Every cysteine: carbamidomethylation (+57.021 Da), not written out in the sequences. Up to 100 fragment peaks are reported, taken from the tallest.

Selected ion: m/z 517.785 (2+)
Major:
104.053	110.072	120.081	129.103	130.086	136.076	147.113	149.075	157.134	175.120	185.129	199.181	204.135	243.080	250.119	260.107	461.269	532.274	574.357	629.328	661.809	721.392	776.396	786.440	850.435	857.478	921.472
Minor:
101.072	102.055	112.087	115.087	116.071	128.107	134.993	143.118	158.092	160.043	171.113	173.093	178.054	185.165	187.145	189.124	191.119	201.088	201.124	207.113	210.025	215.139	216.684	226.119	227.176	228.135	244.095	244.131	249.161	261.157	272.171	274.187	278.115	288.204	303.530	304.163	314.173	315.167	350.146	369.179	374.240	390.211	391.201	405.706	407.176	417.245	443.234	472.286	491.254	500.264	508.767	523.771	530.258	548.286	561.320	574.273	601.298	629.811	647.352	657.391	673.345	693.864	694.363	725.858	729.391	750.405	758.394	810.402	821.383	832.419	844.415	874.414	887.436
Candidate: IAEM(+15.99)LSGLGK - 99%
Elemental formula: C44H79N11O15S
Share of listed intensity explained: 34%
Assignments:
129.103 y1-H2O
104.053 imm M
157.134 a2
185.129 b2
921.472 y9
850.435 y8
147.113 y1
721.392 y7
786.440 y8-CH4SO
574.357 y6
461.269 y5
204.135 y2
857.478 y9-CH4SO
130.086 y1-NH3
102.055 imm E
228.135 internal GLG
315.167 internal SGLG
374.240 y4
657.391 y7-CH4SO
832.419 y8-H2O
314.173 b3

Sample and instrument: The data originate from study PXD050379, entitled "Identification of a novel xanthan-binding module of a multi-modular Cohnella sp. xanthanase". The sample is from Cohnella sp. Sample conditions: strain: 56 VKM B-36720; genome: JAZDQE000000000; material: culture supernatant (secretome); extract: in-gel tryptic digest. The digestion used trypsin. Spectra were acquired by HCD fragmentation; the instrument was Q Exactive HF.